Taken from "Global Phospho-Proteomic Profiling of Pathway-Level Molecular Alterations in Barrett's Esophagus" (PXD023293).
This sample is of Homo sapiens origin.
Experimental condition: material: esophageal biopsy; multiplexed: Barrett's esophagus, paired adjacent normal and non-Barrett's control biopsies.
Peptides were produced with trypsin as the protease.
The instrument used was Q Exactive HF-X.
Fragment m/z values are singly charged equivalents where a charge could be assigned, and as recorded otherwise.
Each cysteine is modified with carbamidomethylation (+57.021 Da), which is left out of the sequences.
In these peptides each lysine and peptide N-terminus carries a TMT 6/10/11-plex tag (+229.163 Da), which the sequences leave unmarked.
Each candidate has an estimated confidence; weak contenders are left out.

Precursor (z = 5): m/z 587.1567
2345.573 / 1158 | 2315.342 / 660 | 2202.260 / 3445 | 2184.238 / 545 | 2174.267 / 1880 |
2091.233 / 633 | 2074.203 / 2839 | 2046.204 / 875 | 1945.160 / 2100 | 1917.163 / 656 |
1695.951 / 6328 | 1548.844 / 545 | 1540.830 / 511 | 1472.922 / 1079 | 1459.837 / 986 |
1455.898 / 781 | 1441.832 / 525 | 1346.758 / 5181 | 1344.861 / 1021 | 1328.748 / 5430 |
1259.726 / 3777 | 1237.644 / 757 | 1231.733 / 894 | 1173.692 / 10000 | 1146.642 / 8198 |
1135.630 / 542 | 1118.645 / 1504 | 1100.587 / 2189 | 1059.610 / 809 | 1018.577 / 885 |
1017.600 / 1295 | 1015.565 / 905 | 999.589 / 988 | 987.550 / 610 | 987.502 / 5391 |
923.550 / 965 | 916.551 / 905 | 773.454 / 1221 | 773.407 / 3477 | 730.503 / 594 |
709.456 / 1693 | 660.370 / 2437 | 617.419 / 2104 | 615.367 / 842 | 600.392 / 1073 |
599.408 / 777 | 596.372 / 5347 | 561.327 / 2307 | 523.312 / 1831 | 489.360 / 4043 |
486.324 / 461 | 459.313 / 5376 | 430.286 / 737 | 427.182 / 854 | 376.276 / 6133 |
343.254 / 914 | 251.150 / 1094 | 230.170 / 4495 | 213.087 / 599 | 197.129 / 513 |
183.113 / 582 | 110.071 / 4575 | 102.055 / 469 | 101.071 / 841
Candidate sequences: {"AEKETELSLQKEQLQLK": "99%"}
Elemental formula: C119[13C]16H231N27[15N]4O39; Monoisotopic mass: 2930.7464 Da; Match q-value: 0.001; Order not fixed by the main ion series: A1-E4
Peak identities:
2345.573 / 1158 ? | 2315.342 / 660 b14 | 2202.260 / 3445 b13 | 2184.238 / 545 b13-H2O | 2174.267 / 1880 a13 |
2091.233 / 633 ? | 2074.203 / 2839 b12 | 2046.204 / 875 a12 | 1945.160 / 2100 b11 | 1917.163 / 656 a11 |
1695.951 / 6328 ? | 1548.844 / 545 ? | 1540.830 / 511 ? | 1472.922 / 1079 y8 | 1459.837 / 986 b9 |
1455.898 / 781 y8-NH3 | 1441.832 / 525 b9-H2O | 1346.758 / 5181 b8 | 1344.861 / 1021 y7 | 1328.748 / 5430 b8-H2O |
1259.726 / 3777 b7 | 1237.644 / 757 ? | 1231.733 / 894 a7 | 1173.692 / 10000 ? | 1146.642 / 8198 b6 |
1135.630 / 542 ? | 1118.645 / 1504 a6 | 1100.587 / 2189 ? | 1059.610 / 809 ? | 1018.577 / 885 ? |
1017.600 / 1295 b5 | 1015.565 / 905 ? | 999.589 / 988 b5-H2O | 987.550 / 610 ? | 987.502 / 5391 ? |
923.550 / 965 ? | 916.551 / 905 b4 | 773.454 / 1221 ? | 773.407 / 3477 ? | 730.503 / 594 y4 |
709.456 / 1693 ? | 660.370 / 2437 ? | 617.419 / 2104 y3 | 615.367 / 842 internal-QKE | 600.392 / 1073 y3-NH3 |
599.408 / 777 y3-H2O | 596.372 / 5347 ? | 561.327 / 2307 ? | 523.312 / 1831 ? | 489.360 / 4043 y2 |
486.324 / 461 internal-QK | 459.313 / 5376 ? | 430.286 / 737 ? | 427.182 / 854 ? | 376.276 / 6133 y1 |
343.254 / 914 ? | 251.150 / 1094 ? | 230.170 / 4495 tag ion | 213.087 / 599 ? | 197.129 / 513 ? |
183.113 / 582 ? | 110.071 / 4575 ? | 102.055 / 469 Imm-E | 101.071 / 841 Imm-Q